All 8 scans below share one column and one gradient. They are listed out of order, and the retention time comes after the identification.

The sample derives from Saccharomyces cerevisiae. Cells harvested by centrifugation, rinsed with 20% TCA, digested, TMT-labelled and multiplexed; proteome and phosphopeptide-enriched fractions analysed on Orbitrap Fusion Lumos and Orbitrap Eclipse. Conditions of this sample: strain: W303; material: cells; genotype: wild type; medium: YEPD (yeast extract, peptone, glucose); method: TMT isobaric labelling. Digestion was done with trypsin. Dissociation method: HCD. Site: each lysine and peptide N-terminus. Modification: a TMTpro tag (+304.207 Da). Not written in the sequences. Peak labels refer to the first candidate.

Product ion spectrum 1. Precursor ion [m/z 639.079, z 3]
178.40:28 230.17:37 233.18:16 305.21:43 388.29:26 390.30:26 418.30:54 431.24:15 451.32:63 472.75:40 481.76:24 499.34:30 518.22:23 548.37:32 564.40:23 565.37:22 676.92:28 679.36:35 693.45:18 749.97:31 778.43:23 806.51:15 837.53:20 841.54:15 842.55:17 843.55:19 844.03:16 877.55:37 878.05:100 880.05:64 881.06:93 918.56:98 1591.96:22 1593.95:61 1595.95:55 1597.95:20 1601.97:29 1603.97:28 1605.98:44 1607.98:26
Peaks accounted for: y1 +K 451.32, y2 +I 564.40, y3 +E 693.45, y5 +PQ 918.56, b1 +I 418.30, b2 +F 565.37, b3^2+ +K 499.34, a1 390.30, intact tag 305.21
Leading candidate: IFKPQEIK
Certainty: almost certain, 99%
RT: 33.0 min

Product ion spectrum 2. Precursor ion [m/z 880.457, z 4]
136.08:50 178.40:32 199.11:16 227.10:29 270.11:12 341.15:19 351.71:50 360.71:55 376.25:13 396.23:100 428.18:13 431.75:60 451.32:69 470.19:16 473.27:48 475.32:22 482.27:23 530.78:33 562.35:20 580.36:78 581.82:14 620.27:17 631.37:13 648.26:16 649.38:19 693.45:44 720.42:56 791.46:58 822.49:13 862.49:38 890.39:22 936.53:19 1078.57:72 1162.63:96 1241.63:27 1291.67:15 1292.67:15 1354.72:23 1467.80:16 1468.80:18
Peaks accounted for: y1 +K 451.32, y2 +E 580.36, y3 +L 693.45, y4 +E 822.49, y5 +N 936.53, y7 +PE 1162.63, y7^2+ 581.82, y8 +E 1291.67, b1 +A 376.25, b2 +V 475.32, b3 +S 562.35, b4 +S 649.38, b5 +A 720.42, b6 +A 791.46, b7 +A 862.49, b9 +TD 1078.57, b10 +Y 1241.63, b11 +L 1354.72, b12 +L 1467.80, b4-H2O 631.37, internal-PE-CO 199.11, internal-PE 227.10, internal-PEN 341.15, internal-PESN 428.18, internal-EPEN 470.19, internal-PESNGY 648.26, immonium Y 136.08, y8 13C 1292.67, b12 13C 1468.80
Leading candidate: AVSSAAATDYLLPESNGYLEPENELEK
Certainty: almost certain, 99%
RT: 63.0 min

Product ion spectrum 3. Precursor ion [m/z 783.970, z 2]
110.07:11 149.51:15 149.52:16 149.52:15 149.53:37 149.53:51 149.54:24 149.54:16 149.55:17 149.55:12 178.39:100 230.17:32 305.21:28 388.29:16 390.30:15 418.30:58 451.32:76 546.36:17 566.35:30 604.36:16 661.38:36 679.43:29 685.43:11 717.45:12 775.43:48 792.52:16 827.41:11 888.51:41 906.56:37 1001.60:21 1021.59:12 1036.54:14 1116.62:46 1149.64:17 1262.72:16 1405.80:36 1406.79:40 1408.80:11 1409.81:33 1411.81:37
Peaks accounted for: y1 +K 451.32, y2 +D 566.35, y3 +I 679.43, y4 +I 792.52, y5 +N 906.56, y6 +D 1021.59, y7 +Q 1149.64, b1 +L 418.30, b2 +Q 546.36, b3 +D 661.38, b4 +N 775.43, b5 +I 888.51, b6 +I 1001.60, b7 +D 1116.62, a1 390.30, intact tag 305.21
Leading candidate: LQDNIIDK
Certainty: almost certain, 99%
RT: 29.5 min

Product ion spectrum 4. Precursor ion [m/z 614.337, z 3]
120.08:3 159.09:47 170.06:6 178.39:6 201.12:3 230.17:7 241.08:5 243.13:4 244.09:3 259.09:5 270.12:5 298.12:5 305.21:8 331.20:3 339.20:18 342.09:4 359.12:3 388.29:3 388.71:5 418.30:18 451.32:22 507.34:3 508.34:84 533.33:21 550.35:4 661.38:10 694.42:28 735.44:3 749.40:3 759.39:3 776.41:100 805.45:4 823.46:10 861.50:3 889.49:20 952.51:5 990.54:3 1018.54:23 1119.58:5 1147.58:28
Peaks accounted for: y1 +K 451.32, y2 +G 508.34, y3 +W 694.42, y4 +E 823.46, y5 +E 952.51, b1 +L 418.30, b2 +D 533.33, b3 +Q 661.38, b4 +D 776.41, b5 +L 889.49, b6 +E 1018.54, b7 +E 1147.58, y3-NH3^2+ 339.20, y4-H2O 805.45, b4-NH3 759.39, a5 861.50, a6 990.54, a7 1119.58, internal-EE-H2O 241.08, internal-LE 243.13, internal-DQ 244.09, internal-EE 259.09, internal-DQD 359.12, immonium W 159.09, intact tag 305.21
Leading candidate: LDQDLEEWGK
Certainty: almost certain, 99%
RT: 43.7 min

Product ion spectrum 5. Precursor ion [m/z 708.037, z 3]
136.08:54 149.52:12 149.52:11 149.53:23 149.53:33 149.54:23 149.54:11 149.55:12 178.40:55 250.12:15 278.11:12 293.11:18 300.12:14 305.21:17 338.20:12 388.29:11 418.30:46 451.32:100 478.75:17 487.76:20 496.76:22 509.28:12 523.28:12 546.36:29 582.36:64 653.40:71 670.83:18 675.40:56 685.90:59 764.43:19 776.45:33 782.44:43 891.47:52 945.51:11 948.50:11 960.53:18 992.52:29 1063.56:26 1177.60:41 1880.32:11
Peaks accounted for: y1 +K 451.32, y2 +M 582.36, y3 +A 653.40, y4 +E 782.44, y5 +Y 945.51, b1 +L 418.30, b2 +Q 546.36, b3 +E 675.40, b4 +T 776.45, b5 +D 891.47, b6 +T 992.52, b7 +A 1063.56, b8 +N 1177.60, y4-H2O 764.43, internal-NY-CO 250.12, internal-NY 278.11, internal-YE 293.11, immonium Y 136.08, intact tag 305.21
Leading candidate: LQETDTANYEAMK
Certainty: almost certain, 99%
RT: 22.4 min

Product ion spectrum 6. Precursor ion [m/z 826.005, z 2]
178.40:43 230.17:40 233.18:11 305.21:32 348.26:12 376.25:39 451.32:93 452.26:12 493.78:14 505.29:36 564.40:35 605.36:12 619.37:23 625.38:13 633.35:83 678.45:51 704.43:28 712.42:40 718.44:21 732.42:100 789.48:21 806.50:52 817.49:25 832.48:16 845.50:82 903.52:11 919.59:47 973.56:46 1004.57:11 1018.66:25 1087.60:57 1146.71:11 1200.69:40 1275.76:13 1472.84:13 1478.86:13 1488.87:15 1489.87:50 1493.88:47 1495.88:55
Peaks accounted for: y1 +K 451.32, y2 +I 564.40, y3 +N 678.45, y4 +Q 806.50, y5 +I 919.59, y6 +V 1018.66, y7 +Q 1146.71, y8 +E 1275.76, b1 +A 376.25, b2 +E 505.29, b3 +Q 633.35, b4 +V 732.42, b5 +I 845.50, b6 +Q 973.56, b7 +N 1087.60, b8 +I 1200.69, y4-NH3 789.48, a1 348.26, a3 605.36, a4 704.43, parent-NH3^2+ 817.49, intact tag 305.21
Leading candidate: AEQVIQNIK
Certainty: almost certain, 99%
RT: 30.8 min

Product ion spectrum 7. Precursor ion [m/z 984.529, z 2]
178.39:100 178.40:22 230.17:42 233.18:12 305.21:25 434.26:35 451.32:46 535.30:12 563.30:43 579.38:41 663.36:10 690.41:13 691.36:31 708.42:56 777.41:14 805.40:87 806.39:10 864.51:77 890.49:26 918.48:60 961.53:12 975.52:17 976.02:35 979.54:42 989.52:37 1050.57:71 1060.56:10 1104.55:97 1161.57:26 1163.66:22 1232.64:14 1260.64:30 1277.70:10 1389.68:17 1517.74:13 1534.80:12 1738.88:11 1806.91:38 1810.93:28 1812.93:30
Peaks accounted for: y1 +K 451.32, y2 +Q 579.38, y3 +E 708.42, y5 +GV 864.51, y6 +D 979.54, y7 +A 1050.57, y8 +I 1163.66, y9 +N 1277.70, y11 +EQ 1534.80, b1 +E 434.26, b2 +E 563.30, b3 +Q 691.36, b4 +N 805.40, b5 +I 918.48, b6 +A 989.52, b7 +D 1104.55, b8 +G 1161.57, b9 +V 1260.64, b10 +E 1389.68, b11 +Q 1517.74, y3-H2O 690.41, y6-H2O 961.53, a2 535.30, a3 663.36, a4 777.41, a5 890.49, a9 1232.64, parent-H2O^2+ 975.52, parent-NH3^2+ 976.02, intact tag 305.21
Leading candidate: EEQNIADGVEQK
Certainty: almost certain, 99%
RT: 13.3 min

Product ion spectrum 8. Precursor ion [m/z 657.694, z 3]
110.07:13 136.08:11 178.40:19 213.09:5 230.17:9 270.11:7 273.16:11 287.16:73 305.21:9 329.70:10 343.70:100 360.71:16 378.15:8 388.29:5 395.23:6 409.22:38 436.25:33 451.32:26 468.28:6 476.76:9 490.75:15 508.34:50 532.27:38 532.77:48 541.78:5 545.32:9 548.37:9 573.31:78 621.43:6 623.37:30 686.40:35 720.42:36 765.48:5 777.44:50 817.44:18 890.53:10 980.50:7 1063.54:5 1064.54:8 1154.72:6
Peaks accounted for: y1 +K 451.32, y2 +G 508.34, y3 +D 623.37, y4 +P 720.42, y4^2+ 360.71, y5 +G 777.44, y6 +L 890.53, b1 +M 436.25, b2 +H 573.31, b2^2+ 287.16, b3 +L 686.40, b3^2+ 343.70, b4 +M 817.44, b4^2+ 409.22, b5 +Y 980.50, b5^2+ 490.75, b6-H2O 1063.54, b6-H2O^2+ 532.27, a2 545.32, internal-PD 213.09, internal-GPD 270.11, immonium H 110.07, immonium Y 136.08, intact tag 305.21, b6-H2O^2+ 13C 532.77
Leading candidate: MHLMYTLGPDGK
Certainty: almost certain, 99%
RT: 36.7 min